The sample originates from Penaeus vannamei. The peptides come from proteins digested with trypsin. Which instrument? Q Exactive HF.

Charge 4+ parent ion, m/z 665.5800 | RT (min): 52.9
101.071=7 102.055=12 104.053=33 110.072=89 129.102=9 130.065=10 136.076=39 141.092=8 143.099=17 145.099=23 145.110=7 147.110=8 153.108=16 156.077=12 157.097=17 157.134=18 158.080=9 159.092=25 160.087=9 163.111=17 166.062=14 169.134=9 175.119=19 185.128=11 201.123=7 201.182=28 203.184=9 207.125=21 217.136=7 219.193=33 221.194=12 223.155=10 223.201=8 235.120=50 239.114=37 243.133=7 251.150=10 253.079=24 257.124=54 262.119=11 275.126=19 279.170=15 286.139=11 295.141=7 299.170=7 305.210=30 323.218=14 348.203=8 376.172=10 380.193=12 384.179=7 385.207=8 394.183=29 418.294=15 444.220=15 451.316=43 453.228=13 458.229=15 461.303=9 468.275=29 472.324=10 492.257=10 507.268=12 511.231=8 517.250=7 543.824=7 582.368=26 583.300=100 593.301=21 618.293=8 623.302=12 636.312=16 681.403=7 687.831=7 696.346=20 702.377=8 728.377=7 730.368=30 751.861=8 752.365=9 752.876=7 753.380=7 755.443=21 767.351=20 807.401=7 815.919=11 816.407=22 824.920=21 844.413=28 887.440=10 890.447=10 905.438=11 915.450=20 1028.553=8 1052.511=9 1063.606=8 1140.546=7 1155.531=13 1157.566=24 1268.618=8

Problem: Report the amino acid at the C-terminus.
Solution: Residue: threonine (T).

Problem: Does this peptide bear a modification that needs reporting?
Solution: Yes. Mods: an iTRAQ 8-plex tag on the N-terminus.

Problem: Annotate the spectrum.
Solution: 257.12 -> y2; 394.18 -> y3; 507.27 -> y4; 636.31 -> y5; 767.35 -> y6; 384.18 -> y6^2; 1155.53 -> y10; 1268.62 -> y11; 751.86 -> y13^2; 468.28 -> b1; 583.30 -> b2; 730.37 -> b3; 844.41 -> b4; 915.45 -> b5; 1028.55 -> b6; 1157.57 -> b7; 696.35 -> b9^2; 752.88 -> b10^2; 824.92 -> b12^2; 890.45 -> b13^2; 102.06 -> y1-H2O; 239.11 -> y2-H2O; 376.17 -> y3-H2O; 618.29 -> y5-H2O; 1140.55 -> b7-NH3; 687.83 -> b9-NH3^2; 815.92 -> b12-H2O^2; 816.41 -> b12-NH3^2; 702.38 -> a3; 157.13 -> AL-CO internal; 185.13 -> AL internal; 201.12 -> IS internal; 207.13 -> PH-CO internal; 223.16 -> HI-CO internal; 235.12 -> PH internal; 243.13 -> LE internal; 251.15 -> HI internal; 262.12 -> FN internal; 275.13 -> HH internal; 299.17 -> NAL internal; 348.20 -> PHI internal; 380.19 -> EIH internal; 492.26 -> PHISG internal; 511.23 -> MEIH internal; 517.25 -> EIHH internal; 104.05 -> immonium M; 110.07 -> immonium H; 136.08 -> immonium Y; 752.37 -> y13^2 iso1; 753.38 -> b10^2 iso1

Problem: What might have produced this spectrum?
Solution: (itraq8)-YDFNALEPHISGMIMEIHHT
Chance of being right: 99%

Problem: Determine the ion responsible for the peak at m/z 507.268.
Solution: m/z 507.268 is identified as y4, representing the last 4 residues (IHHT), charge 1+.